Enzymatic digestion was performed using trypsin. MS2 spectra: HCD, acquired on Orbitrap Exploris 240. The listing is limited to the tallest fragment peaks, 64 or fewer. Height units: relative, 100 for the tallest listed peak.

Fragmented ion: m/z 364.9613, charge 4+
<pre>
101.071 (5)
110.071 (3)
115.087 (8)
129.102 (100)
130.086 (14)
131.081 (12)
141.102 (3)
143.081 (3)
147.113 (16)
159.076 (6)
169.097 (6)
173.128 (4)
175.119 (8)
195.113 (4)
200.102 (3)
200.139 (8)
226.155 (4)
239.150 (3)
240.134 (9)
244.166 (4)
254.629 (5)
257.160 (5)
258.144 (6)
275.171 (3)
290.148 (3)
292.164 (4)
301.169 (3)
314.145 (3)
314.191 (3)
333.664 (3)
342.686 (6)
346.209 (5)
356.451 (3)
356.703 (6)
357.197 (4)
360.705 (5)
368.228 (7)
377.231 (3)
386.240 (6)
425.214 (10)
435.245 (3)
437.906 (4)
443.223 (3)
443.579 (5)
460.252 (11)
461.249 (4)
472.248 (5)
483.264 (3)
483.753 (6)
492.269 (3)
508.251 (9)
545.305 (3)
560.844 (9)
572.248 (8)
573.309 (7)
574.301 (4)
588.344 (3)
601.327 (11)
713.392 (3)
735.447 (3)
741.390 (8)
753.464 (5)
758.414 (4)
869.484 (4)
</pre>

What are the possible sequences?
- KSIRDTPAKNAQK, 99%

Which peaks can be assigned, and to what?
101.071 Q immonium; 129.102 y1-H2O; 130.086 y1-NH3; 147.113 y1; 257.160 y2-H2O; 258.144 y2-NH3; 275.171 y2; 292.164 b5-NH3++; 342.686 b6-NH3++; 346.209 y3; 360.705 precursor-NH3++++; 435.245 b8++; 443.223 y4-NH3; 443.579 y12+++; 460.252 y4; 588.344 y5; 869.484 b8

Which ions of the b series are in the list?
b8.

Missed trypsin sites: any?
After K1, R4 and K9; 3 in total.